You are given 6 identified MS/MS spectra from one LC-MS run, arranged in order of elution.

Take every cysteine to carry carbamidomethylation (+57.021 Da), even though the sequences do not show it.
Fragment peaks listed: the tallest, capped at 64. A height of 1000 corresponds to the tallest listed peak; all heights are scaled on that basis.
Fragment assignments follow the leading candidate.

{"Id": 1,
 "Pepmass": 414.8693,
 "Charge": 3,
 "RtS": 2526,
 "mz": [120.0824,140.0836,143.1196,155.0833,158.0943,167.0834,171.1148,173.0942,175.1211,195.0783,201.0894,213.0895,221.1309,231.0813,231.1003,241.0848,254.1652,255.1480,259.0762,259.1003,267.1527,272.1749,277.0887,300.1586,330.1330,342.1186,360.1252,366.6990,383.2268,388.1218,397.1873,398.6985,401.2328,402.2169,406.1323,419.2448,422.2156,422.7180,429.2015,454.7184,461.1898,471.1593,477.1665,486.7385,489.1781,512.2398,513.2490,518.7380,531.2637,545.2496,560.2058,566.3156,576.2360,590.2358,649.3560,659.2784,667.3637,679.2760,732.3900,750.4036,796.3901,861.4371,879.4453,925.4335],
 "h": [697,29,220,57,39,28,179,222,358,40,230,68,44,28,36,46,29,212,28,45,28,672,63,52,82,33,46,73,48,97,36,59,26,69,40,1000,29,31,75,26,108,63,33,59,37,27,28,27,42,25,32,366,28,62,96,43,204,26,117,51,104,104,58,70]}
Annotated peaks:
419.2448: y3
120.0824: Imm-F
272.1749: y2
566.3156: y4
175.1211: y1
201.0894: AE internal
173.0942: AE-CO internal
143.1196: a2
255.1480: y2-NH3
667.3637: y5
171.1148: b2
796.3901: y6-H2O
388.1218: EEM[Oxidation]-H2O internal
649.3560: y5-H2O
330.1330: AEE internal
429.2015: b4
925.4335: y7-H2O
402.2169: y3-NH3
277.0887: EM[Oxidation] internal
398.6985: y6-H2O++
879.4453: y7-CH4SO
300.1586: b3
750.4036: y6-CH4SO
659.2784: b6-H2O
406.1323: EEM[Oxidation] internal
158.0943: y1-NH3
477.1665: AEEM[Oxidation] internal
254.1652: y2-H2O
259.0762: EM[Oxidation]-H2O internal
576.2360: b5
512.2398: b5-CH4SO
401.2328: y3-H2O
Top hit: VAEEM[Oxidation]TFFPR (confident)

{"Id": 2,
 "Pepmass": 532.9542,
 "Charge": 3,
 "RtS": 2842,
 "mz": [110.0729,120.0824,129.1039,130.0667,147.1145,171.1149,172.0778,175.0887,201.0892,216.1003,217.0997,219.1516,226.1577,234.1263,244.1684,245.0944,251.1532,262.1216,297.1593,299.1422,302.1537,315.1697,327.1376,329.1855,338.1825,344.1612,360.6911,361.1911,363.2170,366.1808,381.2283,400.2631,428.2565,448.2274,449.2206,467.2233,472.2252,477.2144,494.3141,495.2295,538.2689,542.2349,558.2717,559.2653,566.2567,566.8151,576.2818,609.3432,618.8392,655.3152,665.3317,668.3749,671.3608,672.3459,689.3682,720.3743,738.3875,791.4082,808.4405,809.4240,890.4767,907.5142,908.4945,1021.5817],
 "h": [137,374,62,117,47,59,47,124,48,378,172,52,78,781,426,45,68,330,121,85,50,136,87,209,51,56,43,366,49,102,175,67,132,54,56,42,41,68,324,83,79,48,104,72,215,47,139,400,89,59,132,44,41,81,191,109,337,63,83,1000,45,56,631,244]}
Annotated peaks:
809.4240: y7
234.1263: a2
908.4945: y8
244.1684: y2
609.3432: y5
216.1003: SQ internal
120.0824: Imm-F
361.1911: b3
738.3875: y6
262.1216: b2
494.3141: y4
1021.5817: y9
329.1855: SQI internal
689.3682: b6
381.2283: y3
576.2818: b5
110.0729: Imm-H
315.1697: VSQ internal
428.2565: VSQI internal
297.1593: VSQ-H2O internal
720.3743: y6-H2O
558.2717: b5-H2O
366.1808: N[Deamidated]LH internal
618.8392: y11++
672.3459: b6-NH3
226.1577: y2-H2O
251.1532: LH internal
791.4082: y7-H2O
129.1039: y1-H2O
171.1149: VA internal
344.1612: b3-NH3
448.2274: b4
363.2170: y3-H2O
201.0892: AE internal
566.8151: y10-NH3++
147.1145: y1
890.4767: y8-H2O
245.0944: b2-NH3
668.3749: y12++
360.6911: y6-H2O++
671.3608: b6-H2O
Top hit: NFVSQIVAEN[Deamidated]LHPK (confident)

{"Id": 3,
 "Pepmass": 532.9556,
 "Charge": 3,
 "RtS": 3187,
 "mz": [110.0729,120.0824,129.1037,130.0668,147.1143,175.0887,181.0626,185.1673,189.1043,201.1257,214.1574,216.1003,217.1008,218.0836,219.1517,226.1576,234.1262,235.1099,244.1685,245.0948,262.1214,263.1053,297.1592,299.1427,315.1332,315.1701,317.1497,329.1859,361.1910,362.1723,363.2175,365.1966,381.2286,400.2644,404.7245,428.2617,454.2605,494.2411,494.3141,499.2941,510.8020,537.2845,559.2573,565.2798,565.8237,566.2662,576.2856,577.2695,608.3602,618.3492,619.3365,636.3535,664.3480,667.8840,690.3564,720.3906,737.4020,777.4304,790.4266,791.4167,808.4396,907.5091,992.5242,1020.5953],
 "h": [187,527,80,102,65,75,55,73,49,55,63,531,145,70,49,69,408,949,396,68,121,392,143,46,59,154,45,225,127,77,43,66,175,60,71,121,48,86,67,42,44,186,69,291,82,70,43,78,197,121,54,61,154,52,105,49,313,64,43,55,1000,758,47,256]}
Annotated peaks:
808.4396: y7
235.1099: a2
907.5091: y8
216.1003: SQ internal
120.0824: Imm-F
244.1685: y2
263.1053: b2
737.4020: y6
1020.5953: y9
329.1859: SQI internal
608.3602: y5
110.0729: Imm-H
381.2286: y3
315.1701: VSQ internal
297.1592: VSQ-H2O internal
618.3492: y11++
690.3564: b6
494.2411: ENLH internal
565.8237: y10-H2O++
129.1037: y1-H2O
577.2695: b5
362.1723: b3
404.7245: y7++
559.2573: b5-H2O
226.1576: y2-H2O
245.0948: b2-H2O
494.3141: y4
365.1966: NLH internal
147.1143: y1
315.1332: AEN internal
791.4167: y7-NH3
667.8840: y12++
454.2605: y8++
510.8020: y9++
363.2175: y3-H2O
790.4266: y7-H2O
Top hit: N[Deamidated]FVSQIVAENLHPK (confident)

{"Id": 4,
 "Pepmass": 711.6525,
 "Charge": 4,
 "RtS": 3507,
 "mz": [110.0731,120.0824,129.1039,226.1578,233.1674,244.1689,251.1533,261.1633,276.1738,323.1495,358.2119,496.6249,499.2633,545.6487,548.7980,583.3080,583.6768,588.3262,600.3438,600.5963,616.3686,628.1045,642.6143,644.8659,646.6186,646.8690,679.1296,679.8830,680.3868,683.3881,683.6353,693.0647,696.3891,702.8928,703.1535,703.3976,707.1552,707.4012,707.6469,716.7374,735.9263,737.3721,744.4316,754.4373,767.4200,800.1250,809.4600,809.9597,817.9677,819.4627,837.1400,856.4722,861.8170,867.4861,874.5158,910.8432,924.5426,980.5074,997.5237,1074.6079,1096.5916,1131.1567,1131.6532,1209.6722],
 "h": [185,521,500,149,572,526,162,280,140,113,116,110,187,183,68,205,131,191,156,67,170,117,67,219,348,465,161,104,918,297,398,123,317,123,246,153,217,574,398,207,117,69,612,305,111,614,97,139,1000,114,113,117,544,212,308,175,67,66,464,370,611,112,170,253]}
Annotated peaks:
817.9677: y14++
680.3868: y12++
800.1250: y21+++
744.4316: y13++
1096.5916: b10
707.4012: precursor-NH3++++
233.1674: a2
861.8170: y23+++
244.1689: y2
120.0824: Imm-F
129.1039: y1-H2O
646.8690: y23++++ isotope
997.5237: b9
683.6353: y24++++ isotope
707.6469: precursor-NH3++++ isotope
1074.6079: y19++
646.6186: y23++++
696.3891: b6
874.5158: y15++
754.4373: y20+++
683.3881: y24++++
261.1633: b2
1209.6722: b11
644.8659: y11++
707.1552: precursor-H2O++++
867.4861: b23+++
716.7374: y19+++
583.3080: b5
588.3262: y10++
499.2633: b9++
110.0731: Imm-H
545.6487: y14+++
910.8432: y24+++
1131.6532: y20++ isotope
616.3686: y16+++
251.1533: HL internal
600.3438: y5
226.1578: y2-H2O
276.1738: FK internal
809.9597: y14-NH3++ isotope
693.0647: y18+++
735.9263: y13-NH3++
358.2119: y3
323.1495: GQH internal
1131.1567: y20++
767.4200: b7
496.6249: y13+++
809.4600: y14-NH3++
548.7980: b10++
980.5074: b9-NH3
Top hit: LFGQHLATEVIFKALTGFRNNKNPK (confident)

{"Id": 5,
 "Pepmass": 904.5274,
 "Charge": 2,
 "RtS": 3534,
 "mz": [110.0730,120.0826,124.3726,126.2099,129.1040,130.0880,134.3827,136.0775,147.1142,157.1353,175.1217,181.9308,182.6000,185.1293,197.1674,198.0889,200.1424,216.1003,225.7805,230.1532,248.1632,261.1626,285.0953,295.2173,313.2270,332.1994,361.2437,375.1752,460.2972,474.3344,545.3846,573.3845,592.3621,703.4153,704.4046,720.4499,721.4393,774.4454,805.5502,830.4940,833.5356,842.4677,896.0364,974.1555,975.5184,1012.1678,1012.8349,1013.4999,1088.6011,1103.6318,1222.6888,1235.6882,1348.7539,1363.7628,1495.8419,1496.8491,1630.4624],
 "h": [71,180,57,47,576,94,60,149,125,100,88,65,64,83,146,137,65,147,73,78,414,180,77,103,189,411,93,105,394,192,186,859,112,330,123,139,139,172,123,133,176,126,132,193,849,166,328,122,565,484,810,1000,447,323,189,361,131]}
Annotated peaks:
1235.6882: y12
573.3845: b5
975.5184: y10
129.1040: y1-H2O
1088.6011: y11
1348.7539: y13
248.1632: y2
332.1994: AIF internal
460.2972: b4
703.4153: b6-NH3
474.3344: y4
313.2270: b3
1495.8419: y14
545.3846: a5
261.1626: IF internal
120.0826: Imm-F
833.5356: b7
774.4454: y8
720.4499: b6
147.1142: y1
295.2173: b3-H2O
157.1353: AI-CO internal
130.0880: y1-NH3
361.2437: y3
185.1293: AI internal
230.1532: y2-H2O
200.1424: b2
Top hit: KAIFIFLSNAGGDLITK (confident)

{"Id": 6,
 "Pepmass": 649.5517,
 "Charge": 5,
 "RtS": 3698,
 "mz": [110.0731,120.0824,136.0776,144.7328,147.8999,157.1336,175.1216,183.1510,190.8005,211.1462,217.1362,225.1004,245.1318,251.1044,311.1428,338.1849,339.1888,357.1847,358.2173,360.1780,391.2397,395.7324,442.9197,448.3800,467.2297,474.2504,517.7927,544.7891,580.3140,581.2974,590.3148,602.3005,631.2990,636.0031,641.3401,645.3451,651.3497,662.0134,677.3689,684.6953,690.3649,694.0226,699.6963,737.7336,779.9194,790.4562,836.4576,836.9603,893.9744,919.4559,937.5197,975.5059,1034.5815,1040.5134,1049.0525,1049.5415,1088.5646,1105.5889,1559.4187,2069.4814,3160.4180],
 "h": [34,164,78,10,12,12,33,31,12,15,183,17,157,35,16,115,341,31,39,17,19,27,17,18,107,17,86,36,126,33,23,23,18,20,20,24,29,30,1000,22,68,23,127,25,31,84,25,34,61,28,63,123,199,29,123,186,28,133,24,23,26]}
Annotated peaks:
677.3689: y5
339.1888: y5++
1034.5815: y8
217.1362: PF-CO internal
120.0824: Imm-F
245.1318: PF internal
1105.5889: b19++
699.6963: b18+++
580.3140: y4
975.5059: b17++
1049.0525: b18++
338.1849: y2
467.2297: y3
517.7927: y8++
790.4562: y6
136.0776: Imm-Y
937.5197: y7
893.9744: b16++
358.2173: FIP internal
544.7891: b10++
836.9603: b15++ isotope
110.0731: Imm-H
581.2974: b5
175.1216: y1
779.9194: b14++
183.1510: IP-CO internal
1040.5134: b18-NH3++
1088.5646: b10
395.7324: y6++
836.4576: b15++
602.3005: b11++
225.1004: b2
311.1428: YF internal
211.1462: IP internal
Top hit: HSGLWHSGLIDKNLIDYFIPFLPLEYR (confident)

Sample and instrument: This sample is of Homo sapiens origin. Cleaved with trypsin. Fragmentation technique: HCD.